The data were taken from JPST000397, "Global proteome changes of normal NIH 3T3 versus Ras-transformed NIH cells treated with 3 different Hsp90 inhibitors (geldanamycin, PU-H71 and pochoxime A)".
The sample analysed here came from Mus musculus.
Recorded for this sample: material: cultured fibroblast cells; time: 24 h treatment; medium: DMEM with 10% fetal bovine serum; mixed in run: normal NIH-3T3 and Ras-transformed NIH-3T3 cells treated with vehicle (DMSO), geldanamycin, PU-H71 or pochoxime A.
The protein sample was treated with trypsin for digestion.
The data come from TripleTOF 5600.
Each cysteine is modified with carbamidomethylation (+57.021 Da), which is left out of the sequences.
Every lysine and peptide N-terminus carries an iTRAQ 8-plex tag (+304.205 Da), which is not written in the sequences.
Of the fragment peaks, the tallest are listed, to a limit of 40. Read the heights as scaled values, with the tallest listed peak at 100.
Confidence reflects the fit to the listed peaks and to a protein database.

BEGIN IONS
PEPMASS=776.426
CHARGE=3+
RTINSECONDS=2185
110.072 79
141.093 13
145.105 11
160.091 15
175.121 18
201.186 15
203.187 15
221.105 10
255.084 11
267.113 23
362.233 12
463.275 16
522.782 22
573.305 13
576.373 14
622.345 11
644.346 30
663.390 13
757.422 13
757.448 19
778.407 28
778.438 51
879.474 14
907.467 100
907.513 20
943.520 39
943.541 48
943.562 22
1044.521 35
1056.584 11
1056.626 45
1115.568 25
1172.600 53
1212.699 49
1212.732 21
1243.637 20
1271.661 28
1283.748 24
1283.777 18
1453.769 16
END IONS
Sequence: GTLSDEHAGVISVLAQQAAR
Est. probability: 0.99
Mods: only the fixed ones; Molecular formula: C92[13C]7H167N30[15N]O33; Explained intensity: 67%; Cleavages seen: 15 of 19; Species: Mus musculus; Order not fixed by the main ion series: S12-V13, Q16-A19
Ion assignments:
b6 907.467
imm(H) 110.072
b9 1172.600
b5 778.438
y12 1212.699
y9 943.541
y10 1056.626
b7 1044.521
y6 644.346
b10 1271.661
b8 1115.568
y13 1283.748
y1 175.121
b12-H2O 1453.769
b2 463.275
b3 576.373
a6 879.474
y5 573.305
b4 663.390
y7 757.422
b1 362.233